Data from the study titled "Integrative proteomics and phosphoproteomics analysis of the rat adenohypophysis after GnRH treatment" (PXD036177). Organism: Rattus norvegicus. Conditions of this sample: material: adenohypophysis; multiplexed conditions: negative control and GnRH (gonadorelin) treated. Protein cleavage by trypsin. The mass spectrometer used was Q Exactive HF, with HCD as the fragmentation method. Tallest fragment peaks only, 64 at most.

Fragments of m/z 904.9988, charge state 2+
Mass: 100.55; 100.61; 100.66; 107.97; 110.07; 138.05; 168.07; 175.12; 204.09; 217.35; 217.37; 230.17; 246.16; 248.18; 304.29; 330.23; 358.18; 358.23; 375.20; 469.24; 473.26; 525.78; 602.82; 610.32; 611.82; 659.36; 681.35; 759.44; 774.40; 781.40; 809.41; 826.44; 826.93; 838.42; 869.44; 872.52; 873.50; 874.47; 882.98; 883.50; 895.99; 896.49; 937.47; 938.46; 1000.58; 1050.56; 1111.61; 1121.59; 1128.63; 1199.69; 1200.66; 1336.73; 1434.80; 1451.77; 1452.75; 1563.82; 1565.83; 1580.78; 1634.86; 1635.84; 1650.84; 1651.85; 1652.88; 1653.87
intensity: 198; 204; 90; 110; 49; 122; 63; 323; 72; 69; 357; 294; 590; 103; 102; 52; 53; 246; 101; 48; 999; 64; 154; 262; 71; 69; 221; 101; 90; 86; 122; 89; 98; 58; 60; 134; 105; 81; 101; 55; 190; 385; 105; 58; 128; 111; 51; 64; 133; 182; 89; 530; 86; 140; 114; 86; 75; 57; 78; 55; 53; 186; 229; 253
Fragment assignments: y1 at 175.12; y2 at 246.16; y3 at 375.20; y7 at 759.44; y8 at 872.52; y9 at 1000.58; y10 at 1128.63; y11 at 1199.69; y12 at 1336.73; y13 at 1451.77; b1 at 358.23; b2 at 473.26; b3 at 610.32; b4 at 681.35; b5 at 809.41; b6 at 937.47; b7 at 1050.56; b7++ at 525.78; b8 at 1121.59; b9++ at 611.82; b11 at 1434.80; b12 at 1563.82; b13 at 1634.86; y10-NH3 at 1111.61; b9-H2O++ at 602.82; b10-H2O++ at 659.36; a1 at 330.23; precursor-H2O++ at 895.99; precursor-NH3++ at 896.49; Imm-H at 110.07; tag ion at 230.17
Hits:
1) [TMT6plex]-QDHAQQLATIVEAR (secure, 99%)
Modified residues: a TMT 6/10/11-plex tag on the N-terminus
Error: +4.8 ppm
Explained intensity: 63%
Backbone bonds with an ion: 12 of 13
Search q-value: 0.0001
Protein: Nuclear mitotic apparatus protein 1 (Numa1, F1LW91)
Neutral mass: 1807.983 Da